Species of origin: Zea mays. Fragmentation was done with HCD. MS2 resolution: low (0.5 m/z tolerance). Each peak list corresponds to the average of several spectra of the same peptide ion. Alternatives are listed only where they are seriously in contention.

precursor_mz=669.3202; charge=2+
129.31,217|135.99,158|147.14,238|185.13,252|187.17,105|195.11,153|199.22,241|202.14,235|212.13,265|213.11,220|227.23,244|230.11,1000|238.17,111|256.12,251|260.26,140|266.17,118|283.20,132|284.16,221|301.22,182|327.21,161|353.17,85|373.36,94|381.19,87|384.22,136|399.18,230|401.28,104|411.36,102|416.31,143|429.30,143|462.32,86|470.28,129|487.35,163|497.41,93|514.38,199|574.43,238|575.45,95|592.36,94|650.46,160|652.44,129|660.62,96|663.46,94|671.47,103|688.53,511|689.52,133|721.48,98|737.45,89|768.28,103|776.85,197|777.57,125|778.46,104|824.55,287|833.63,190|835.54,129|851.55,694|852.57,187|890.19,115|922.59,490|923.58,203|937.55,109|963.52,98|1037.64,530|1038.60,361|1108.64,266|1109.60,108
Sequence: DNADAYNSNLIK
Match probability: 99%
Chemical formula: C56H88N16O22 | Explained intensity: 58% | Bonds covered: 9 of 11 | Residues the ladder does not order: D1-N2, S8-N9
Marked peaks: 147.14 y1, 260.26 y2, 373.36 y3, 574.43 y5, 688.53 y6, 851.55 y7, 922.59 y8, 1037.64 y9, 1108.64 y10, 230.11 b2, 301.22 b3, 416.31 b4, 650.46 b6, 671.47 y6-NH3, 212.13 b2-H2O, 283.20 b3-H2O, 284.16 b3-NH3, 399.18 b4-NH3, 470.28 b5-NH3, 202.14 a2, 487.35 b5 or y4, 660.62 precursor-H2O^2+, 575.45 y5 13C, 689.52 y6 13C, 852.57 y7 13C, 923.58 y8 13C, 1038.60 y9 13C, 1109.60 y10 13C